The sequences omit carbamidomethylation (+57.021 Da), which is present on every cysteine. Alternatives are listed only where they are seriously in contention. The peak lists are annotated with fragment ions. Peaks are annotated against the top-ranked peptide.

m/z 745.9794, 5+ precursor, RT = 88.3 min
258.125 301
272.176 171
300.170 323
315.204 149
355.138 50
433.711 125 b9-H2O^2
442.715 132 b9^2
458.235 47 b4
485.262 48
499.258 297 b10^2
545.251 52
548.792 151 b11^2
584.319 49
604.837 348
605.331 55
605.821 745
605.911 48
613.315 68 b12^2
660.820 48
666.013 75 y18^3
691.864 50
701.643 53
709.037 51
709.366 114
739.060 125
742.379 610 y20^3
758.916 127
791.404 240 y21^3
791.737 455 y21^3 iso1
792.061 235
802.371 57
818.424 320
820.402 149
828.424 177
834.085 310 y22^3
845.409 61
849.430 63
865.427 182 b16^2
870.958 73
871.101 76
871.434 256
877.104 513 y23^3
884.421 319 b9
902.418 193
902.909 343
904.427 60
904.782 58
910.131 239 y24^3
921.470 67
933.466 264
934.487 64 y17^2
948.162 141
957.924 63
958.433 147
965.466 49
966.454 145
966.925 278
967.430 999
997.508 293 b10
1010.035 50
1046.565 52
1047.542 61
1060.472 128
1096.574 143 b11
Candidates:
1. ARTEPGGSQLVEQFTQQDLEDGRLGLEVGRPEGR as its M+1 isotope, probability 90%
Modifications: none | Elemental formula: C156H254N50O56 | Theoretical neutral mass: 3723.8565 Da | Explained intensity: 36% | Species: Homo sapiens

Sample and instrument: The material is from Homo sapiens. Recorded for this sample: strain: U2OS; treatment: hydroxyurea; time: 2 h; extract: His10-SUMO-2 conjugate purification (denaturing). The digestion used trypsin. Fragmentation technique: HCD.